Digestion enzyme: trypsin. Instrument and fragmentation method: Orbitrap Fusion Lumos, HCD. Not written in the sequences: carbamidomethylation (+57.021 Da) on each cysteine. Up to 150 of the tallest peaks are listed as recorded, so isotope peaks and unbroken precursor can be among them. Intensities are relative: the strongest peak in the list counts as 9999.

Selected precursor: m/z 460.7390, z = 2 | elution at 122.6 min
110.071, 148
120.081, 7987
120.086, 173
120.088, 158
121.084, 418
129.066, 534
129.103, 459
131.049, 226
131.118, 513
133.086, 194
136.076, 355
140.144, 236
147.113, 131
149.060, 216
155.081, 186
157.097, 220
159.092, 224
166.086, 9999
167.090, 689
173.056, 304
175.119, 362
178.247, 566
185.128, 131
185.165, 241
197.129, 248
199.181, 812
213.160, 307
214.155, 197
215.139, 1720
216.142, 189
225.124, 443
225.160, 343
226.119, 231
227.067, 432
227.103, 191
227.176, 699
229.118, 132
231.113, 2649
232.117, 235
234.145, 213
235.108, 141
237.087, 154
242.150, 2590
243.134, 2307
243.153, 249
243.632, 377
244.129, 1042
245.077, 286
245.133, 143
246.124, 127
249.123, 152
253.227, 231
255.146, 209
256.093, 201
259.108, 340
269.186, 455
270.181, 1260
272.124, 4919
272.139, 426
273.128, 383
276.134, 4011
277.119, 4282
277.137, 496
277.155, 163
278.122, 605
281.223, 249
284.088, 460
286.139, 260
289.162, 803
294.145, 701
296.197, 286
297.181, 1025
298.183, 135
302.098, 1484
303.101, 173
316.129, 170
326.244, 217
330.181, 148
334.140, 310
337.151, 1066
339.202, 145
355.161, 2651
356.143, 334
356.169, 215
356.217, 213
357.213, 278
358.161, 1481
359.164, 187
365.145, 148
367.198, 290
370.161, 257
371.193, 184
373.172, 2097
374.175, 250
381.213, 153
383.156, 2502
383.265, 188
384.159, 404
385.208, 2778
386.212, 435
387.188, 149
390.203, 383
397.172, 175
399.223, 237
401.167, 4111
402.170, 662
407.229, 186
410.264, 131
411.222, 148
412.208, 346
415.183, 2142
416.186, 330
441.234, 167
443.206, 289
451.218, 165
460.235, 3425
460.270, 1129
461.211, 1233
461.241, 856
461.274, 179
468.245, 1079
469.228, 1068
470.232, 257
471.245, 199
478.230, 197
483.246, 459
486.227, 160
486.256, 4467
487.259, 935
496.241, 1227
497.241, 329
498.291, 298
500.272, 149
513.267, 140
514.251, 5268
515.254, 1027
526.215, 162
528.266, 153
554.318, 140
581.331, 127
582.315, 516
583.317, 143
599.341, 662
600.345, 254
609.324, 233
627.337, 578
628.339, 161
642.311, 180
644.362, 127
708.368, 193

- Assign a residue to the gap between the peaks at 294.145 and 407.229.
  It works out to 113.084, which fits leucine or isoleucine (L/I) (residue mass 113.084).

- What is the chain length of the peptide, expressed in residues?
  The peptide has 8 residues.

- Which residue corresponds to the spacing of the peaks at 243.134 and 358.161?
  Subtraction gives 115.027, which matches the residue mass of aspartate (D) (115.027).

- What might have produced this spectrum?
  IEDGVLQF
Reliability: 0.99

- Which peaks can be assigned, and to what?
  [(166.086, "y1"), (294.145, "y2"), (407.229, "y3"), (243.134, "b2"), (358.161, "b3"), (415.183, "b4"), (514.251, "b5"), (627.337, "b6"), (276.134, "y2-H2O"), (277.119, "y2-NH3"), (390.203, "y3-NH3"), (225.124, "b2-H2O"), (397.172, "b4-H2O"), (496.241, "b5-H2O"), (609.324, "b6-H2O"), (215.139, "a2"), (387.188, "a4"), (486.256, "a5"), (599.341, "a6"), (270.181, "internal GVL"), (272.124, "internal DGV"), (284.088, "internal EDG-H2O"), (302.098, "internal EDG"), (385.208, "internal DGVL"), (401.167, "internal EDGV"), (120.081, "Imm-F"), (121.084, "Imm-F M+1"), (167.090, "y1 M+1"), (216.142, "a2 M+1"), (273.128, "internal DGV M+1"), (277.137, "y2-H2O M+1"), (278.122, "y2-NH3 M+1"), (303.101, "internal EDG M+1"), (359.164, "b3 M+1"), (386.212, "internal DGVL M+1"), (402.170, "internal EDGV M+1"), (416.186, "b4 M+1"), (487.259, "a5 M+1"), (497.241, "b5-H2O M+1"), (515.254, "b5 M+1"), (600.345, "a6 M+1"), (628.339, "b6 M+1")]